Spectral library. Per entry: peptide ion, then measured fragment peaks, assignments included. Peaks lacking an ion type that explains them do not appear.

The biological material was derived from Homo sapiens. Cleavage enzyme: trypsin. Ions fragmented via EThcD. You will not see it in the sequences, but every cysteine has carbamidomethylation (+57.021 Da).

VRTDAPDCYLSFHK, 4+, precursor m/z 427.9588
    moz 273.204; relInt 53; label c2
    moz 374.252; relInt 53; label c3
    moz 548.250; relInt 54; label c9^2
    moz 611.280; relInt 50; label z10^2
    moz 648.309; relInt 50; label c11^2
    moz 657.371; relInt 50; label c6
    moz 719.318; relInt 56; label z12^2
    moz 721.843; relInt 100; label c12^2
    moz 772.398; relInt 62; label c7
    moz 790.373; relInt 51; label c13^2
Probability correct: 0.99

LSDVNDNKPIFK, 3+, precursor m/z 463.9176
    moz 432.246; relInt 33; label c4
    moz 546.289; relInt 80; label c5
    moz 616.395; relInt 92; label z5
    moz 630.830; relInt 39; label c11^2
    moz 661.316; relInt 62; label c6
    moz 730.438; relInt 64; label z6
    moz 775.359; relInt 100; label c7
    moz 845.465; relInt 74; label z7
    moz 959.508; relInt 36; label z8
    moz 1000.508; relInt 33; label c9
    moz 1113.590; relInt 30; label c10
    moz 1174.610; relInt 33; label z10+H
Probability correct: 0.99

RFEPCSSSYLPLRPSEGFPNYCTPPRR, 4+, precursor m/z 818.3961
    moz 321.204; relInt 55; label c2
    moz 547.300; relInt 18; label c4
    moz 610.356; relInt 15; label z5
    moz 611.363; relInt 15; label z5+H
    moz 897.952; relInt 21; label c15^2
    moz 909.436; relInt 100; label z15^2
    moz 962.473; relInt 15; label c16^2
    moz 968.428; relInt 28; label c8
    moz 990.985; relInt 38; label c17^2
    moz 1047.491; relInt 26; label z8
    moz 1071.044; relInt 33; label z18^2
    moz 1113.046; relInt 36; label c19^2
    moz 1131.491; relInt 29; label c9
    moz 1152.578; relInt 19; label z19^2
    moz 1170.068; relInt 15; label c20^2
    moz 1170.570; relInt 25; label c20^2+i
    moz 1291.618; relInt 29; label z10
    moz 1331.613; relInt 32; label c22^2
    moz 1341.628; relInt 14; label c11
    moz 1454.711; relInt 73; label c12
    moz 1476.190; relInt 66; label z25^2
    moz 1549.724; relInt 30; label z26^2
    moz 1557.241; relInt 32; label c26^2
Probability correct: 0.99

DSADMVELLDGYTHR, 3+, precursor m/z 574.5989
    moz 398.215; relInt 40; label z3+H
    moz 617.292; relInt 43; label z5
    moz 667.332; relInt 41; label y11^2
    moz 716.838; relInt 77; label z12^2
    moz 732.320; relInt 53; label z6
    moz 760.366; relInt 40; label y13^2
    moz 765.309; relInt 100; label c7
    moz 795.873; relInt 44; label z14^2
    moz 958.489; relInt 73; label z8
    moz 991.478; relInt 74; label c9
    moz 1106.507; relInt 40; label c10
    moz 1325.584; relInt 32; label c12-H
    moz 1433.678; relInt 47; label z12+H
    moz 1564.702; relInt 87; label c14
Probability correct: 0.99